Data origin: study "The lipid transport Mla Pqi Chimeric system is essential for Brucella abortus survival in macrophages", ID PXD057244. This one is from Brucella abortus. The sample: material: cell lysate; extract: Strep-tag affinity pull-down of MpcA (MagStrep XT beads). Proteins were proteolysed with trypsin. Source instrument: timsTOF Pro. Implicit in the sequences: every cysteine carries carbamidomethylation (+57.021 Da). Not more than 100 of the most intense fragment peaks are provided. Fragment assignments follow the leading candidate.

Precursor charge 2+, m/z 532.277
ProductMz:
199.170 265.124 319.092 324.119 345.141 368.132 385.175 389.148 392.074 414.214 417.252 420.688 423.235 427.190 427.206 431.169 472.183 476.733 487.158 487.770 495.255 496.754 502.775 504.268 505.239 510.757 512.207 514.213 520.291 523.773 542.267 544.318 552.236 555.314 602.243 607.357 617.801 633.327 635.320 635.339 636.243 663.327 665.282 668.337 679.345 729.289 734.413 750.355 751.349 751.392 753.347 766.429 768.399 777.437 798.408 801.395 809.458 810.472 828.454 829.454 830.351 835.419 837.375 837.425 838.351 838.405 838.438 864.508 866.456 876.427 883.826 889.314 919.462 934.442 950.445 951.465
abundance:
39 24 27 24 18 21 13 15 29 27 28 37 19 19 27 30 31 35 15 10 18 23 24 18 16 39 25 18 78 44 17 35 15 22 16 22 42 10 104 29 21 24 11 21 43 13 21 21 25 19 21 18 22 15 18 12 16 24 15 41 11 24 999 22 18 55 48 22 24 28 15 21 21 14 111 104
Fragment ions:
520.29  y4
635.32  y5 +D
750.36  y6 +D
837.38  y7 +S
950.45  y8 +I
523.77  precursor-NH3^2
Candidate peptides:
- IISDDLTMR | very strong
Modifications: none; Calculated monoisotopic mass: 1062.5379 Da; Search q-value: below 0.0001; Observed mass: 1062.539 Da; Stretches of unproven order: L6-R9